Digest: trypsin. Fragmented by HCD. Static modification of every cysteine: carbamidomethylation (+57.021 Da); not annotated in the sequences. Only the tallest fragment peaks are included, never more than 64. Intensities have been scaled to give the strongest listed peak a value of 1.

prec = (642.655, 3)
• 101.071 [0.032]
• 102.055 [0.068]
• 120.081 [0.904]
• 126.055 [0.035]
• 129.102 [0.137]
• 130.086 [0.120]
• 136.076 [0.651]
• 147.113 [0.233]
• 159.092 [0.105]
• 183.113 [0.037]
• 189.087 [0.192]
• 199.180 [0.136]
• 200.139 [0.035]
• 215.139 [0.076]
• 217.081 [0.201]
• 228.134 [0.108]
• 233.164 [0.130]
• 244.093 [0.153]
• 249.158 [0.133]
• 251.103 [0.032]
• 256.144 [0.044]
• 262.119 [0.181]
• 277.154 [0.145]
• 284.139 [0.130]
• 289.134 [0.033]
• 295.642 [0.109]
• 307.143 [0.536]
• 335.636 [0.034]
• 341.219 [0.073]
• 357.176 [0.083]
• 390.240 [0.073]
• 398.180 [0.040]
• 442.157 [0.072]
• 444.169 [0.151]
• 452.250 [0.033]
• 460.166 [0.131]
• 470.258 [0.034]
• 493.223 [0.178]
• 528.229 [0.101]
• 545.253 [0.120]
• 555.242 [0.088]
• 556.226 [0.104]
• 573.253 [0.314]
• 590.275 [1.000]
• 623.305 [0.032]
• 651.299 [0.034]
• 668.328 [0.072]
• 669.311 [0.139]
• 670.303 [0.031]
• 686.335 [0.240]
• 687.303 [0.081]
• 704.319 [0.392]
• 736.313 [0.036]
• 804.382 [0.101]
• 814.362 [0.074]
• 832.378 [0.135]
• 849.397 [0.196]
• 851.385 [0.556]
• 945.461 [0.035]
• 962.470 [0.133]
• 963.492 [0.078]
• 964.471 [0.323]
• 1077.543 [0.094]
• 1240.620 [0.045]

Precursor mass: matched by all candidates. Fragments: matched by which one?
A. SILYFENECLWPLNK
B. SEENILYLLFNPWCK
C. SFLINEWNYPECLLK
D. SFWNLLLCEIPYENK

B.

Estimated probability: 0.99
Peak assignments: 102.055 -> imm(E), 120.081 -> imm(F), 129.102 -> y1-H2O, 130.086 -> y1-NH3, 136.076 -> imm(Y), 147.113 -> y1, 159.092 -> imm(W), 189.087 -> a2, 200.139 -> int NI-CO, 217.081 -> b2, 228.134 -> int NI, 244.093 -> int EN, 249.158 -> int LY-CO, 256.144 -> int PW-CO, 262.119 -> int FN, 277.154 -> int LY, 284.139 -> int PW, 289.134 -> y2-H2O, 295.642 -> y4 2+, 307.143 -> y2, 341.219 -> int NIL, 357.176 -> int ENI, 390.240 -> int ILY, 398.180 -> int NPW, 442.157 -> b4-H2O, 444.169 -> int PWC, 460.166 -> b4, 470.258 -> int ENIL, 493.223 -> y3, 545.253 -> a5, 555.242 -> b5-H2O, 556.226 -> b5-NH3, 573.253 -> b5, 590.275 -> y4, 668.328 -> b6-H2O, 669.311 -> b6-NH3, 686.335 -> b6, 704.319 -> y5, 832.378 -> b7-NH3, 849.397 -> b7, 851.385 -> y6, 945.461 -> b8-NH3, 962.470 -> b8, 964.471 -> y7, 1077.543 -> y8, 1240.620 -> y9